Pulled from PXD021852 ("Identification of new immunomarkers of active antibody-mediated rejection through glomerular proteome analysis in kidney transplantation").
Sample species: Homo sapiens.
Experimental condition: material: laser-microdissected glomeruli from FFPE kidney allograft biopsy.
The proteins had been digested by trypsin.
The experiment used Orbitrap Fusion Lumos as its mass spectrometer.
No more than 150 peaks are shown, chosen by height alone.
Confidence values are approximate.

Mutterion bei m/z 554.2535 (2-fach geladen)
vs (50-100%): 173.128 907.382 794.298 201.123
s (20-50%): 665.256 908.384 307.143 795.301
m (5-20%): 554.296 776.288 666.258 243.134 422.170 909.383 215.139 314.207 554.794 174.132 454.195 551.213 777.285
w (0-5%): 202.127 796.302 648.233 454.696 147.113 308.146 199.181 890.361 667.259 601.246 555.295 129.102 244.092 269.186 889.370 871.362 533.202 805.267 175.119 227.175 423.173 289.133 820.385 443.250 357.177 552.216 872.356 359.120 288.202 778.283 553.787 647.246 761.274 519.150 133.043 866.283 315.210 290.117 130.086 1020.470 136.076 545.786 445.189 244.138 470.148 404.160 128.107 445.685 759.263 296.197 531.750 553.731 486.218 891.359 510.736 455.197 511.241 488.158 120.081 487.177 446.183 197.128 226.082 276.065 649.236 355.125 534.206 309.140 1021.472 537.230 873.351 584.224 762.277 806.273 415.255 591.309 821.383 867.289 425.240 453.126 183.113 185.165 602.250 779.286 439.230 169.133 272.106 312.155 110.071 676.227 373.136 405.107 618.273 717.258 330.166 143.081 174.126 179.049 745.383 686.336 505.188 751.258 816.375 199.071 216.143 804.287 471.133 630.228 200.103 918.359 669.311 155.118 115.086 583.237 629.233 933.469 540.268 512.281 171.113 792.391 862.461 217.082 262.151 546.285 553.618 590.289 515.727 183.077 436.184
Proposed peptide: SLLENEDC[Carbamidomethyl]K
Assignment confidence: confident
Not ruled out: none
Calculated monoisotopic mass: 1106.4914 Da
Mass error: +1.0 ppm
Matched intensity: 89%
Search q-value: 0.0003
Organism: Homo sapiens
Precursor neutral mass: 1106.492 Da
Stretches of unproven order: none
Identified fragments: 147.11 y1 +K, 307.14 y2 +C[Carbamidomethyl], 422.17 y3 +D, 551.21 y4 +E, 665.26 y5 +N, 794.30 y6 +E, 907.38 y7 +L, 454.20 y7++, 1020.47 y8 +L, 510.74 y8++, 201.12 b2 +SL, 314.21 b3 +L, 443.25 b4 +E, 686.34 b6 +NE, 129.10 y1-H2O, 130.09 y1-NH3, 289.13 y2-H2O, 290.12 y2-NH3, 404.16 y3-H2O, 533.20 y4-H2O, 647.25 y5-H2O, 648.23 y5-NH3, 776.29 y6-H2O, 889.37 y7-H2O, 890.36 y7-NH3, 445.19 y7-H2O++, 445.69 y7-NH3++, 183.11 b2-H2O, 296.20 b3-H2O, 425.24 b4-H2O, 540.27 b5-NH3, 669.31 b6-NH3, 173.13 a2, 415.26 a4, 199.18 int. LL-CO, 215.14 int. LE-CO, 226.08 int. EN-H2O, 227.18 int. LL, 243.13 int. LE, 244.09 int. EN, 276.07 int. DC[Carbamidomethyl], 355.13 int. ENE-H2O, 357.18 int. LEN, 359.12 int. NED, 373.14 int. ENE, 405.11 int. EDC[Carbamidomethyl], 486.22 int. LENE, 519.15 int. NEDC[Carbamidomethyl], 133.04 immonium C(cam), 174.13 a2 isotope, 202.13 b2 isotope, 216.14 int. LE-CO isotope, 244.14 int. LE isotope, 308.15 y2 isotope, 315.21 b3 isotope, 423.17 y3 isotope, 446.18 y7-NH3++ isotope, 454.70 y7++ isotope, 455.20 y7++ 2nd isotope, 511.24 y8++ isotope, 534.21 y4-H2O isotope, 552.22 y4 isotope, 649.24 y5-NH3 isotope, 666.26 y5 isotope, 667.26 y5 2nd isotope, 777.29 y6-H2O isotope, 778.28 y6-H2O 2nd isotope, 779.29 y6-H2O 3rd isotope, 795.30 y6 isotope, 796.30 y6 2nd isotope, 891.36 y7-NH3 isotope, 908.38 y7 isotope, 909.38 y7 2nd isotope, 1021.47 y8 isotope